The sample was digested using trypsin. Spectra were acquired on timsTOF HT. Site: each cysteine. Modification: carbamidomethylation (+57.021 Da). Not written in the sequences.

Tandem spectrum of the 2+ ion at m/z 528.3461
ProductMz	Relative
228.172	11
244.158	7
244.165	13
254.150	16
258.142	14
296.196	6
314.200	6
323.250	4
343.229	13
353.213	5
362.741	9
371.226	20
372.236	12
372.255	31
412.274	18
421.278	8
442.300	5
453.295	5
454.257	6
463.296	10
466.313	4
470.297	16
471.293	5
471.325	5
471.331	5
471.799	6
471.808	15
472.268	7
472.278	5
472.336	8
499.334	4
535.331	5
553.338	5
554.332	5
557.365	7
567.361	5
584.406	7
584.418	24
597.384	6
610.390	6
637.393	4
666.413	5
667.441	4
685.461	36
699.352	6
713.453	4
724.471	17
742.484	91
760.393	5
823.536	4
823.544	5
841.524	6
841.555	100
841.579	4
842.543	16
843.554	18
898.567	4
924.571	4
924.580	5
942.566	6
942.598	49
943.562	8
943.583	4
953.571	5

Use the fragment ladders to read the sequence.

Precursor neutral mass is 1054.678 Da (m/z 528.3461, charge state 2+).

y fragments, read from the C-terminus, starting with one water and one proton (19.018):
y2 244.165: +225.147 = a mass that would fit K + P
y3 372.255: +128.090 = K
y4 471.331: +99.076 = V
y5 584.418: +113.087 = L/I
y6 685.461: +101.043 = T
y7 742.484: +57.023 = G
y8 841.555: +99.071 = V
y9 942.598: +101.043 = T
Subtract the last y ion from the whole peptide (MH+): 113.09 = L/I

We read the b series from the N-terminus, starting from a proton (1.007):
b? 371.226: +370.219 = an open gap
b? 472.278: +101.052 = T

Combined: LTVGTLVK[225.147 Da]. These steps give only the mass of each gap. Mass does not tell L from I, so L stands for either.

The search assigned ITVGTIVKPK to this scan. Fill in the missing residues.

- PK: calculated 225.148, observed 225.147
Total: 1054.675 Da calculated, 1054.678 Da from the precursor.

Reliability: almost certain
Peak identities:
  244.165 y2
  372.255 y3
  471.331 y4
  584.418 y5
  685.461 y6
  343.229 y6++
  742.484 y7
  841.555 y8
  421.278 y8++
  942.598 y9
  471.799 y9++
  371.226 b4
  472.278 b5
  667.441 y6-H2O
  724.471 y7-H2O
  362.741 y7-H2O++
  823.536 y8-H2O
  412.274 y8-H2O++
  924.580 y9-H2O
  463.296 y9-NH3++
  296.196 b3-H2O
  353.213 b4-H2O
  454.257 b5-H2O
  567.361 b6-H2O
  666.413 b7-H2O
  228.172 internal-VK
  442.300 internal-TIVK